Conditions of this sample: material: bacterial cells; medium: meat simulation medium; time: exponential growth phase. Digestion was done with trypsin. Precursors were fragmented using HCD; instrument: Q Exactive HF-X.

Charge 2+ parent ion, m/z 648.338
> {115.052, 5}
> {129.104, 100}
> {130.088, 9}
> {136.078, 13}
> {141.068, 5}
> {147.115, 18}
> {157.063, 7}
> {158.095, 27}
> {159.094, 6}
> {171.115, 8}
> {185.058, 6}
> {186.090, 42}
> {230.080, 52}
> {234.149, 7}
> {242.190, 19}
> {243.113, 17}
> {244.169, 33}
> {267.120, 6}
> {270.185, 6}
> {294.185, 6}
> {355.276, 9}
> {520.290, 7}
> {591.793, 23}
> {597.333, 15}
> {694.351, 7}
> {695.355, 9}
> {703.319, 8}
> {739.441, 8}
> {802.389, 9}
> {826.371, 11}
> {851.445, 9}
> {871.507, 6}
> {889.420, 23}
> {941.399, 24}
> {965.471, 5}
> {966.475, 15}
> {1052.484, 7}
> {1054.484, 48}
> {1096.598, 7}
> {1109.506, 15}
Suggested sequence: IKIDSDNFSEK (0.99)
Molecular formula: C56H90N14O21
Matched intensity: 40%
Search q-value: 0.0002
Protein match: Uncharacterized protein (CNY62_00430, A0A1D2L5Z1)
What each peak is: 129.104 is y1-H2O | 130.088 is y1-NH3 | 147.115 is y1 | 242.190 is b2 | 355.276 is b3 | 591.793 is y10++ | 826.371 is y7 | 941.399 is y8 | 1054.484 is y9